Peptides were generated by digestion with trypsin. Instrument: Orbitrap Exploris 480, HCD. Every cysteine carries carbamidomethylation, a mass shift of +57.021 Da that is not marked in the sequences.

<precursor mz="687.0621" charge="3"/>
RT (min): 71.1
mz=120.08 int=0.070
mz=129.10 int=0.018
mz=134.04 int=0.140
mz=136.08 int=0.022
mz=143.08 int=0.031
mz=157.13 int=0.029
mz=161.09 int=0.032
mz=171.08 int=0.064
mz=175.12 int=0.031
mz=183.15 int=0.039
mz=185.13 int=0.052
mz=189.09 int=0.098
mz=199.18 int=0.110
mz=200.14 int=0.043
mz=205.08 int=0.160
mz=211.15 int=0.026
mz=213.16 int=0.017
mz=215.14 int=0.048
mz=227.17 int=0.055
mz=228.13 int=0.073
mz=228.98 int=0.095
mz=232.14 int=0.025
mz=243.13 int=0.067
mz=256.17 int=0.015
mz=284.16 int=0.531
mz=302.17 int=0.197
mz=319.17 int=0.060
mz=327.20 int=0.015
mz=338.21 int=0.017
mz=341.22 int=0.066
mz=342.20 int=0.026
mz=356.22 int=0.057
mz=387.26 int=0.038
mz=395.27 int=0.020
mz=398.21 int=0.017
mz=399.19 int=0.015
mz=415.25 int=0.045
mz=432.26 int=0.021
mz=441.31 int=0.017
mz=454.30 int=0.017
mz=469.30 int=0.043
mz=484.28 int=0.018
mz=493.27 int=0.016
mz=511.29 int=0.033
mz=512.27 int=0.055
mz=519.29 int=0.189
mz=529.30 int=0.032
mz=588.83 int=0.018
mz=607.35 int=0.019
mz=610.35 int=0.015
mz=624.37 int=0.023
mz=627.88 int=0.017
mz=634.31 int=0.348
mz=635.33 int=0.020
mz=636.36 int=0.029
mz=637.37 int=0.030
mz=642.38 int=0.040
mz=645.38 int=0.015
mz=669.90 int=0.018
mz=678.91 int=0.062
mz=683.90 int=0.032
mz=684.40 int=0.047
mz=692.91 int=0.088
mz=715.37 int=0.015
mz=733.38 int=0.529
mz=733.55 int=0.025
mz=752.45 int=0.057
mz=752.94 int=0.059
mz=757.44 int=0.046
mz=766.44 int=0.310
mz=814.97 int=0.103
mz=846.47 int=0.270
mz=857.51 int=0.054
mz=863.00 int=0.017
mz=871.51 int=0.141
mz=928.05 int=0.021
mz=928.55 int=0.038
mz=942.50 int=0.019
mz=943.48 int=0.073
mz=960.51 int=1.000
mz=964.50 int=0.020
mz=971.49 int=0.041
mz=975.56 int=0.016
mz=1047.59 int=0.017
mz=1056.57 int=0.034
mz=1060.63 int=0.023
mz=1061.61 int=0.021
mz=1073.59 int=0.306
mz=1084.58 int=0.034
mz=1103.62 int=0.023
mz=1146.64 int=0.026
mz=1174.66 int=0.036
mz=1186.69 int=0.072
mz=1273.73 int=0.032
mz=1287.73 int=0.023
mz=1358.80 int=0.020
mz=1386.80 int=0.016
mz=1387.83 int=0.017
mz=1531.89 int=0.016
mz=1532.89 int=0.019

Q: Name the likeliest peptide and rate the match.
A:
1. ELILVAQHRPNLFPILAD	99%

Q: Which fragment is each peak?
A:
766.44,b13(2+)
205.08,y2
871.51,b15(2+)
134.04,y1
814.97,b14(2+)
692.91,b12(2+)
120.08,imm F
243.13,b2
356.22,b3
215.14,a2
684.40,b12-H2O(2+) iso1
757.44,b13-H2O(2+)
469.30,b4
928.55,b16(2+) iso1
683.90,b12-H2O(2+)
636.36,b11(2+)
1060.63,b9
928.05,b16(2+)
395.27,internal PILA
863.00,b15-NH3(2+)
338.21,b3-H2O
441.31,a4

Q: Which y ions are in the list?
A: y1 and y2.

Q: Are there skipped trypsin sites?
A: No site was missed.

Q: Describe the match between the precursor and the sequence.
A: The calculated m/z equals 687.0615; accordingly, the error equals +0.9 ppm.

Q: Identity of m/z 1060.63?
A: Peak m/z 1060.63 -> b9: the first 9 residues (ELILVAQHR), charge 1+.